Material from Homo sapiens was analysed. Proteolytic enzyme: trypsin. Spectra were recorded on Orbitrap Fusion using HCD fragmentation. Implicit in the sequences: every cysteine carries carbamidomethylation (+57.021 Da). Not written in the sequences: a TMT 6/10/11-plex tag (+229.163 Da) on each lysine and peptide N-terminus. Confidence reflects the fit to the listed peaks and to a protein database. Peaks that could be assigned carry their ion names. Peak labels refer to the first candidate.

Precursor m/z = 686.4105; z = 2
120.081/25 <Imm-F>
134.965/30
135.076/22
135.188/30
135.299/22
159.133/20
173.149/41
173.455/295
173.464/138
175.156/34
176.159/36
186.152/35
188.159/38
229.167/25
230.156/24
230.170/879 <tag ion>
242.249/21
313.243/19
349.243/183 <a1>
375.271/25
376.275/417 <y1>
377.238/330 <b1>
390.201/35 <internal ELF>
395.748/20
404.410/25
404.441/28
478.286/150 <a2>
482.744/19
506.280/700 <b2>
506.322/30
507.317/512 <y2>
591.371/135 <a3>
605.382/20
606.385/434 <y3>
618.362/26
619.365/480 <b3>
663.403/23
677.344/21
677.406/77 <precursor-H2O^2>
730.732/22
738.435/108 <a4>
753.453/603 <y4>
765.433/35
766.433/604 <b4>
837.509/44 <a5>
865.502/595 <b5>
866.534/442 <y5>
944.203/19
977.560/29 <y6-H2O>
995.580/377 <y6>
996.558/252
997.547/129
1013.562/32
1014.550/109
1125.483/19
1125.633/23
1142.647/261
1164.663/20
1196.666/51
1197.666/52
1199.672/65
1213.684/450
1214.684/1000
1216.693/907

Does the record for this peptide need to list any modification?
None to report.

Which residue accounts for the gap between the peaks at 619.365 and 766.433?
The gap equals 147.068 and corresponds to phenylalanine (F), which has a residue mass of 147.068.

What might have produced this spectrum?
FELFVMK (secure)

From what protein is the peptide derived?
Lysine--tRNA ligase (KARS1, Q15046), residues 486 to 492.